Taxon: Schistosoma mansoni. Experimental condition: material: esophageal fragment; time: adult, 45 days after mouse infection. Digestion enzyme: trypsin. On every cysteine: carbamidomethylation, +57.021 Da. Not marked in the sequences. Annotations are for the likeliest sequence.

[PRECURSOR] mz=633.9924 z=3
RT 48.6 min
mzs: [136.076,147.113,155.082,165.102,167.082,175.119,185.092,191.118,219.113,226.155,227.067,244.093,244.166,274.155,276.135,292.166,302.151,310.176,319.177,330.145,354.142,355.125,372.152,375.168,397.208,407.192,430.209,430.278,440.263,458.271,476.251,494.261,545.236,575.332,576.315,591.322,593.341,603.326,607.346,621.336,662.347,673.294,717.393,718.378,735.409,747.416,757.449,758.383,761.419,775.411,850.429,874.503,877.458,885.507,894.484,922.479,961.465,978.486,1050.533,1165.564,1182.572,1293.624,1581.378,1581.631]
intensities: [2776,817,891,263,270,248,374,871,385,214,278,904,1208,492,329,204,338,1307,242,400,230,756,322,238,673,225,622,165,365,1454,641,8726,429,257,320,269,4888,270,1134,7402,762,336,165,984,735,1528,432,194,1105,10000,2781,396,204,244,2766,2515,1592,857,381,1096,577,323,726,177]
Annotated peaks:
| m/z | ion |
|---|---|
| 147.113 | y1+ |
| 310.176 | y2+ |
| 397.208 | y3+ |
| 494.261 | y4+ |
| 607.346 | y5+ |
| 735.409 | y6+ |
| 850.429 | y7+ |
| 978.486 | y8+ |
| 1182.572 | y10+ |
| 458.271 | b4+ |
| 621.336 | b5+ |
| 775.411 | b7+ |
| 922.479 | b8+ |
| 1050.533 | b9+ |
| 1165.564 | b10+ |
| 1293.624 | b11+ |
| 292.166 | y2-H2O+ |
| 476.251 | y4-H2O+ |
| 717.393 | y6-H2O+ |
| 961.465 | y8-NH3+ |
| 440.263 | b4-H2O+ |
| 603.326 | b5-H2O+ |
| 758.383 | b7-NH3+ |
| 430.278 | a4+ |
| 593.341 | a5+ |
| 747.416 | a7+ |
| 894.484 | a8+ |
| 155.082 | int(PG) |
| 167.082 | int(PS-H2O) |
| 185.092 | int(PS) |
| 244.093 | int(QD) |
| 276.135 | int(FQ) |
| 302.151 | int(PGF) |
| 372.152 | int(QDQ) |
| 430.209 | int(PGFQ) |
| 545.236 | int(PGFQD) |
| 673.294 | int(PGFQDQ) |
| 136.076 | Y immonium |
What it could be:
1) RLTSYPGFQDQLPSYK	near certain, 99%
Modified residues: none
Formula: C87H130N22O26
Matched intensity: 84%
Taxon: Schistosoma mansoni
Neutral mass: 1898.955 Da